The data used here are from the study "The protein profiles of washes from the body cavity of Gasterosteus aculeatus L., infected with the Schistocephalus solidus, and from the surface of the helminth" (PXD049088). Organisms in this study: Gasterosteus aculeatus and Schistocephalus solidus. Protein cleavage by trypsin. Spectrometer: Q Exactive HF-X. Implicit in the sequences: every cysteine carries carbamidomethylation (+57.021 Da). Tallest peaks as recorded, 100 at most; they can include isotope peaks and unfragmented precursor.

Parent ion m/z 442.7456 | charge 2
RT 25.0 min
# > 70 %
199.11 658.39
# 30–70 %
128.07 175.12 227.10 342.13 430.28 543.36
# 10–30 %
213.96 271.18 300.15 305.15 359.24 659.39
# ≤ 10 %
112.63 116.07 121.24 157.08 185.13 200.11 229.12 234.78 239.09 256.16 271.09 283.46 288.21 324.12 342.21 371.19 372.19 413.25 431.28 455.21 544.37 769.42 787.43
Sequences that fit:
1. [+26.0157]-AEDLAALR (confidence 90%)
Mods: an acetaldehyde adduct on the N-terminus
Explained intensity: 83%
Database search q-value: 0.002
Observed mass: 883.477 Da
Stretches of unproven order: none
Marked peaks: 175.12 y1 +R; 288.21 y2 +L; 359.24 y3 +A; 430.28 y4 +A; 543.36 y5 +L; 658.39 y6 +D; 787.43 y7 +E; 227.10 b2 +[+26.0157]-AE; 342.13 b3 +D; 455.21 b4 +L; 271.18 y2-17; 342.21 y3-17; 413.25 y4-17; 769.42 y7-18; 324.12 b3-18; 199.11 a2; 185.13 internal-LA; 229.12 internal-DL; 256.16 internal-LAA; 300.15 internal-DLA; 371.19 internal-DLAA; 200.11 a2+i; 431.28 y4+i; 544.37 y5+i; 659.39 y6+i